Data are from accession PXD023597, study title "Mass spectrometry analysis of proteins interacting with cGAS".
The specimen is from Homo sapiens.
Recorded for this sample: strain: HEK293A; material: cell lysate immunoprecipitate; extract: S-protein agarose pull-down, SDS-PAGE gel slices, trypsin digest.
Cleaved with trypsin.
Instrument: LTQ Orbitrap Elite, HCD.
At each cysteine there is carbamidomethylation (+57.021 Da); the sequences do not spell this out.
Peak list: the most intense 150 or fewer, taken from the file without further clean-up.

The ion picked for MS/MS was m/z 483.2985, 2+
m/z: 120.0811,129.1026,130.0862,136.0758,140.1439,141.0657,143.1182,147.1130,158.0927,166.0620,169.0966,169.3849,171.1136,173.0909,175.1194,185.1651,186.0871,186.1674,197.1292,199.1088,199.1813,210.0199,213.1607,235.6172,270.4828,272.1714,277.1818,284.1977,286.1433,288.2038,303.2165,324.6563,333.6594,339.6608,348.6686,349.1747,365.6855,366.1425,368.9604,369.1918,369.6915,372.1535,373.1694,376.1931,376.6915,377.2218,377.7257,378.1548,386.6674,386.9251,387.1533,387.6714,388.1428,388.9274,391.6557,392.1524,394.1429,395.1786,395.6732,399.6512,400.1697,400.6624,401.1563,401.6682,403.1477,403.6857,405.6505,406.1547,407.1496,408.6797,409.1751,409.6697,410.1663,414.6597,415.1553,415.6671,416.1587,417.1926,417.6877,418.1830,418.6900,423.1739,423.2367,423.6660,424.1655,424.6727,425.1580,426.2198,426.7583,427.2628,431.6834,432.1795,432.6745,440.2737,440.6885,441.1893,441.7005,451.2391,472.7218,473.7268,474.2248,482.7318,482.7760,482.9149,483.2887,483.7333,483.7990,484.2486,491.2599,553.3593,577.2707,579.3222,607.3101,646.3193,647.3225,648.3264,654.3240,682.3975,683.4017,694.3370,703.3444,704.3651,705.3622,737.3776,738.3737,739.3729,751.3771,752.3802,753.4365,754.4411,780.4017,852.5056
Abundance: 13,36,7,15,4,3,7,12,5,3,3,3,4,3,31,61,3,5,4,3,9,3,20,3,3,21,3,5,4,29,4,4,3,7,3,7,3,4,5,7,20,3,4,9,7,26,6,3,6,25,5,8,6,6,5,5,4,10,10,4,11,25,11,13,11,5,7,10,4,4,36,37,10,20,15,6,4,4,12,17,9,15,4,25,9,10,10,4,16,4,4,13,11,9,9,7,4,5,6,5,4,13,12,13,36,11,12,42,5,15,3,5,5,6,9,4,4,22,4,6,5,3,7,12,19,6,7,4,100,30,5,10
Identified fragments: 158.0927 = y1-17, 175.1194 = y1, 185.1651 = a2, 186.1674 = a2+i, 213.1607 = b2, 277.1818 = y4^2, 284.1977 = b3, 303.2165 = y2, 377.2218 = y6^2, 377.7257 = y6^2+i, 426.7583 = y7^2, 427.2628 = y7^2+i, 440.2737 = y3, 553.3593 = y4, 682.3975 = y5, 683.4017 = y5+i, 753.4365 = y6, 754.4411 = y6+i, 852.5056 = y7
Shortlist:
#1 LVAELHKR | 95%
#2 IVAELHKR | 5%
Mass alone cannot separate the I and L versions.
Mods: none
Molecular formula: C43H76N14O11
Source protein: Dimethyladenosine transferase (DIMT1, Q9UNQ2)
Location: 90-97